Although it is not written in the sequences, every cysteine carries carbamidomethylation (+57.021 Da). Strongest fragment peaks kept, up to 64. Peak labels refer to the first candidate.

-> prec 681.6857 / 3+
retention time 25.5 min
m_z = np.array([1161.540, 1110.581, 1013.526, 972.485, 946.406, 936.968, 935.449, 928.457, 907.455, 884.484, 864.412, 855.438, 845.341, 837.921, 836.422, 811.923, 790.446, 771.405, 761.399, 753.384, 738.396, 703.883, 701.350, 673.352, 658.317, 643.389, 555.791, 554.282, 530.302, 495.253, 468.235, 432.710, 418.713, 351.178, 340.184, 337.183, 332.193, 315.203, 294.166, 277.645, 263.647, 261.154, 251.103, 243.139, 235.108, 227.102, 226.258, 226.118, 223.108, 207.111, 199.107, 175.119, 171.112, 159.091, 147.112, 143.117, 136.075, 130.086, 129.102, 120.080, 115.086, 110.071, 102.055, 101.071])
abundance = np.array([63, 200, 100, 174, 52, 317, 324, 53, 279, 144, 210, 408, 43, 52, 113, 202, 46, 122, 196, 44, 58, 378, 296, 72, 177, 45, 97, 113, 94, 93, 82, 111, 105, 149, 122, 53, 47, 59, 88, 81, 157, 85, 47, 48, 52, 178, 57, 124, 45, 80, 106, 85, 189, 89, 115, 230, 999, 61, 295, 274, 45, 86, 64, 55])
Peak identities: y(1) +R (175.119) | y(5) (530.302) | y(6) +I (643.389) | y(7) +F (790.446) | y(12)^2+ (703.883) | y(13)^2+ +D (761.399) | y(14)^2+ +T (811.923) | y(15)^2+ +S (855.438) | y(16)^2+ +Y (936.968) | y(17)^2+ +A (972.485) | b(2) +VA (171.112) | y(16)-NH3^2+ (928.457) | a(2) (143.117) | internal AY-CO (207.111) | internal YS-CO (223.108) | internal AY (235.108) | internal YS (251.103) | Q immonium (101.071) | F immonium (120.080) | Y immonium (136.075)
Best candidate: VAYSTDGRQFQFIQVAGR, 99%
Mods: none
Formula: C91H139N27O27
Calculated monoisotopic mass: 2042.0334 Da
Precursor mass error: +0.9 ppm
Matched intensity: 44%
Bonds covered: 10 of 17
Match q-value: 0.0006
Order taken from the database: G7-Q11, Q14-G17
Looks chimeric with: RHPYFYAPELLYYANK/3 at m/z 682.35, with y(1) (147.112) | y(2) (261.154) | b(2) (294.166) | y(3) (332.193) | y(4) (495.253) | b(4) (554.282) | y(5) (658.317) | b(5) (701.350) | y(6) (771.405) | b(6) (864.412) | y(7) (884.484) | b(7) (935.449) | y(8) (1013.526) | y(9) (1110.581) | b(9) (1161.540)

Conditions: Digestion protease: trypsin. The peptides were measured on Orbitrap Exploris 480.